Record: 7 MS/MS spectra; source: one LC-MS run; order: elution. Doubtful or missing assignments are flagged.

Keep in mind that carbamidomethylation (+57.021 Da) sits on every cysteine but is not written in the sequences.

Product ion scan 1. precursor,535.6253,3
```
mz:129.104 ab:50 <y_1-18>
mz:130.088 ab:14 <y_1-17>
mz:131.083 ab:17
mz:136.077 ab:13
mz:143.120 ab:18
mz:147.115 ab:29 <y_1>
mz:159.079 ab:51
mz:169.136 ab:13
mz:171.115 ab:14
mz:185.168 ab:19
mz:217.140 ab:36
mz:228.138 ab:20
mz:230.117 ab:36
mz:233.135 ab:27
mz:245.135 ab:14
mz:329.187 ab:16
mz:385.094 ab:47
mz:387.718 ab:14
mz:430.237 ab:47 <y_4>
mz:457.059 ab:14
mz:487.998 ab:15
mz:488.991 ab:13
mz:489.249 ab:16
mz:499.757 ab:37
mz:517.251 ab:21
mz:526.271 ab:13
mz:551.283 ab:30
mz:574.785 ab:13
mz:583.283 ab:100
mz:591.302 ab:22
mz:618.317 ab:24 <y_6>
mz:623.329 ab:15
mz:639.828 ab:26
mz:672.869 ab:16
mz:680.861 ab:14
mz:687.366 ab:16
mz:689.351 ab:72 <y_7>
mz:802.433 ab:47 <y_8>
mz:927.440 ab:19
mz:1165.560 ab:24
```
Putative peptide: LKGNM(ox)EIIASTPGEK picked at isotope +1 (90%)
Matched intensity: 27% | Bonds covered: 5 of 14 | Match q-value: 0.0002 | Protein match: Mannose-6-phosphate isomerase (manA, A0A1D2LZA3) | Taxon: Brochothrix thermosphacta

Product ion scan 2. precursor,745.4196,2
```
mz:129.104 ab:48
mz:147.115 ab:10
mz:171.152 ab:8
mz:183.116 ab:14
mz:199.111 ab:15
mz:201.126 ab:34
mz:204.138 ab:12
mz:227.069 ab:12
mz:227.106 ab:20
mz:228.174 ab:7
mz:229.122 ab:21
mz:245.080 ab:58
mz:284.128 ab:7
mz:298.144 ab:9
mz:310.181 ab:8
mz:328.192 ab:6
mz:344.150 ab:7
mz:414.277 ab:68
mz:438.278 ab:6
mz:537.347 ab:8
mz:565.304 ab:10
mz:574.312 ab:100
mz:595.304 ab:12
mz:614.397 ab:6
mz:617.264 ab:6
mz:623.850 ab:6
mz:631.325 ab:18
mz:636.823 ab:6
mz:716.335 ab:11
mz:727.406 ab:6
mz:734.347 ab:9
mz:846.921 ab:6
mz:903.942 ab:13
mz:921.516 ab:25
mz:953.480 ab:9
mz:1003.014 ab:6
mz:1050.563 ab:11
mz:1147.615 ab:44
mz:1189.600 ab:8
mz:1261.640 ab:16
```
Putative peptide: not identified

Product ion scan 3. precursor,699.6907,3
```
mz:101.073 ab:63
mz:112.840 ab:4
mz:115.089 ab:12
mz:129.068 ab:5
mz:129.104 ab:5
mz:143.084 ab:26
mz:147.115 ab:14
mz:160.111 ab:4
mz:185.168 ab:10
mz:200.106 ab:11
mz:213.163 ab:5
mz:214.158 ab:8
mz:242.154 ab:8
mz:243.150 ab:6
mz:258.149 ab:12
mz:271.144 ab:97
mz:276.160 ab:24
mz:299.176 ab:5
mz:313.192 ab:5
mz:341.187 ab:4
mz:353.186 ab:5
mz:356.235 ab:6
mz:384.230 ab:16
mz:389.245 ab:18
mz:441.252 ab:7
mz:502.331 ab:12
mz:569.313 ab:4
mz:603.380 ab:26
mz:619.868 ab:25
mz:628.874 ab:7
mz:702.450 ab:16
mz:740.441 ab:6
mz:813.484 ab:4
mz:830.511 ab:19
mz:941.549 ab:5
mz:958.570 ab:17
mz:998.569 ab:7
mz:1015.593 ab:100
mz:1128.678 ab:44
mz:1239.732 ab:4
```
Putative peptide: unidentified

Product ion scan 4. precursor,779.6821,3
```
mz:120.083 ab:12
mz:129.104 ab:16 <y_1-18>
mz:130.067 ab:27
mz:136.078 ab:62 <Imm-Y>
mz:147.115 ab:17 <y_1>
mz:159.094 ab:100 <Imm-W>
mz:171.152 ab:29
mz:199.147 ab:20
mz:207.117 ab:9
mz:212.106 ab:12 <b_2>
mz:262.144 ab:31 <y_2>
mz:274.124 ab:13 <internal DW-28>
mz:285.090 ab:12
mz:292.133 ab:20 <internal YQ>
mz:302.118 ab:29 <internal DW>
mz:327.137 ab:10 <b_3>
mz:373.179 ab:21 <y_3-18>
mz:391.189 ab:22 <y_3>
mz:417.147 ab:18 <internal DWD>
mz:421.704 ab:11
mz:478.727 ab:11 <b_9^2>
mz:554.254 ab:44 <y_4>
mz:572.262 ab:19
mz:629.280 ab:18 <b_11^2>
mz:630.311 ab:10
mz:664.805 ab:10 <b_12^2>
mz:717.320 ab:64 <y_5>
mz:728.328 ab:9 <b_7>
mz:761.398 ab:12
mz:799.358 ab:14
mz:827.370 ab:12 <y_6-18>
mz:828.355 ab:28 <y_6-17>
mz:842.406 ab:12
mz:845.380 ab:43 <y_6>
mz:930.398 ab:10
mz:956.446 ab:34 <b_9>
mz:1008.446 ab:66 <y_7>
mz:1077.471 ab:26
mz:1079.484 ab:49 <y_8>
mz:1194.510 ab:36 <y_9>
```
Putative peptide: NPDKEGSIDWDAYQYYEDK picked at isotope +1 (99%)
Matched intensity: 78% | Bonds covered: 13 of 18 | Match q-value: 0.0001

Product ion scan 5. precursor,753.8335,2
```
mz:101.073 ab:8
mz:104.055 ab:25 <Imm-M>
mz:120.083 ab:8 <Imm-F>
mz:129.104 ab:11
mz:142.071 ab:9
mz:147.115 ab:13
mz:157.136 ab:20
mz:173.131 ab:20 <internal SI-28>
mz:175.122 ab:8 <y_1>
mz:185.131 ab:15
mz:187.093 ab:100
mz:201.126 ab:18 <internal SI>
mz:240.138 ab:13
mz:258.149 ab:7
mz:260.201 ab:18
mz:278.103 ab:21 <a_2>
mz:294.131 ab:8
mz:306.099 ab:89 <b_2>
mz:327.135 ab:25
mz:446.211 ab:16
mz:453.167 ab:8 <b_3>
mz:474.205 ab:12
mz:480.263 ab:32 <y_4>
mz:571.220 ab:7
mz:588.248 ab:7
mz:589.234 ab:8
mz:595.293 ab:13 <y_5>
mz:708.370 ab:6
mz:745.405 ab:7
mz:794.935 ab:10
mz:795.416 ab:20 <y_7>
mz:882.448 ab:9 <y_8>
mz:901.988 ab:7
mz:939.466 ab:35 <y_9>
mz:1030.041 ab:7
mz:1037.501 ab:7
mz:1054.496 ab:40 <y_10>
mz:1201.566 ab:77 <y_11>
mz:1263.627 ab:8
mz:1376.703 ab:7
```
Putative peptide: (carb)-MMFDGSSIDGFTR (80%)

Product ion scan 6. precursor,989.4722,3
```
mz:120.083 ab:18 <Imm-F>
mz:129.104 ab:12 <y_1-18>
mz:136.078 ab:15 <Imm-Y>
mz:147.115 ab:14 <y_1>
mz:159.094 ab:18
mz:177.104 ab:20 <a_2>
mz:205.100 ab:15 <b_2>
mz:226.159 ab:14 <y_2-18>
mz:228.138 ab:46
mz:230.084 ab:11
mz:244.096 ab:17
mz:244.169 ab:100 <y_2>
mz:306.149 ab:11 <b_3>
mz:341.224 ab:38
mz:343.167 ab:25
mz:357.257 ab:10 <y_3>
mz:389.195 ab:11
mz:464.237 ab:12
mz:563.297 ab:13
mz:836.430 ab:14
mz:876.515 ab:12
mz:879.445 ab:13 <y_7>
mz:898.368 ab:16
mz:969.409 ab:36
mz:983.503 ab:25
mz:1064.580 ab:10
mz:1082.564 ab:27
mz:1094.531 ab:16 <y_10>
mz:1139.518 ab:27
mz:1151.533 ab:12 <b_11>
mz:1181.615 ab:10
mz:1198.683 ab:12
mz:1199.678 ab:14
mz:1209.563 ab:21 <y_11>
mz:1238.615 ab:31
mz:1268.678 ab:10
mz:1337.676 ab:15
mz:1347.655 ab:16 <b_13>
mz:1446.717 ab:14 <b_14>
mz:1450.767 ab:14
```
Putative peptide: GFTTGQAYSHTPVVYM(ox)N(deam)GSAFDEMIPK picked at isotope +1 (85%)
Matched intensity: 41% | Bonds covered: 11 of 26 | Protein match: Putative hemin transport system permease protein HrtB (BTBSAS_10223, A0A1D2KZ04) | Taxon: Brochothrix thermosphacta

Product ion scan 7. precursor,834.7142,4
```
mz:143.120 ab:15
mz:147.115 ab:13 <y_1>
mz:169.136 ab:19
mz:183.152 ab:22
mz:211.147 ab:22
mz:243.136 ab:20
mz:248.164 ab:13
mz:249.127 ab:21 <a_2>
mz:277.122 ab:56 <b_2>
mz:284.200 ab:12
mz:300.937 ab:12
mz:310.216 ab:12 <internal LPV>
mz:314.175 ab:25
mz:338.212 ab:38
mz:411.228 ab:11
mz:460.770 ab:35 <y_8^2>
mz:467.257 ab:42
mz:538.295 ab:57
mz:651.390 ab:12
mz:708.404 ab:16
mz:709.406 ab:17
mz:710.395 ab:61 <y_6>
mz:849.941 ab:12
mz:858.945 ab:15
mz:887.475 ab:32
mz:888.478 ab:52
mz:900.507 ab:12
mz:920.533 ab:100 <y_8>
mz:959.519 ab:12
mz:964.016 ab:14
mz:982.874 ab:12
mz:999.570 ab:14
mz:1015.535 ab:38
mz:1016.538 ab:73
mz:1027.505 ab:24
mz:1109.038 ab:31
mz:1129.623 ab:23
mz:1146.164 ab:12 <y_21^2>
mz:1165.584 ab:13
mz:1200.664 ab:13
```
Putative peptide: EFLPVNENTPLLSLHEGNTPLVPLPHLSEK picked at isotope +1 (55%)

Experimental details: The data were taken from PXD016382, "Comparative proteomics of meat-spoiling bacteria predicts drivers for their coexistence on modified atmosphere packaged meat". The sample: material: bacterial cells; medium: meat simulation medium; time: exponential growth phase. The enzyme used for digestion was trypsin. Fragmentation: HCD; instrument: Q Exactive HF-X.